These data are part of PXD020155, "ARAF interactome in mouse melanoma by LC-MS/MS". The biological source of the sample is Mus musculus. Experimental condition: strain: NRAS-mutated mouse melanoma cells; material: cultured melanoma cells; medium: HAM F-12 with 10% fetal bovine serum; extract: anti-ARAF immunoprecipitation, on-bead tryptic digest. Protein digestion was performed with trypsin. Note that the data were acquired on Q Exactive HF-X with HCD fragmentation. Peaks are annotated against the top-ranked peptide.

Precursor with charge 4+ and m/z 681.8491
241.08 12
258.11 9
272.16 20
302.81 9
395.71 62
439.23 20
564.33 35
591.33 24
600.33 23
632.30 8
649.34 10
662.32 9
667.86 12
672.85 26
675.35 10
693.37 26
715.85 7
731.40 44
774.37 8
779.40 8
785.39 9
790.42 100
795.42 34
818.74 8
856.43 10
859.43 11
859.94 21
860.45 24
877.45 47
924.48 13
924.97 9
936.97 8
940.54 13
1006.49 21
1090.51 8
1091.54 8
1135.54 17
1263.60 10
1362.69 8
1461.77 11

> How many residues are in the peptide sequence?
24 amino acid residues.

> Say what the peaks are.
[(258.11, "int(QE)"), (272.16, "b3"), (395.71, "y7 2+"), (439.23, "y8 2+"), (564.33, "y5"), (591.33, "b11-H2O 2+"), (600.33, "b11 2+"), (632.30, "y11 2+"), (672.85, "b12-H2O 2+"), (675.35, "y6-H2O"), (693.37, "y6"), (731.40, "b13 2+"), (785.39, "y20 3+"), (790.42, "y7"), (795.42, "b14 2+"), (859.43, "y8-H2O"), (859.94, "b15 2+"), (860.45, "b15 2+ 13C"), (877.45, "y8"), (924.48, "b16 2+"), (940.54, "b8"), (1006.49, "y9"), (1135.54, "y10"), (1263.60, "y11"), (1362.69, "p 2+"), (1461.77, "b13")]

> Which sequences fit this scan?
SALVHRYLTGTYVQEESPEGGRFK (very strong, 99%)

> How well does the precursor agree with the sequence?
Calculated m/z: 681.8490; error: +0.2 ppm.

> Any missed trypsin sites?
The count is 2, after R6 and R22.

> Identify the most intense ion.
The peak at m/z 790.42 is the ion y7, which here means the last 7 residues (PEGGRFK), charge 1+.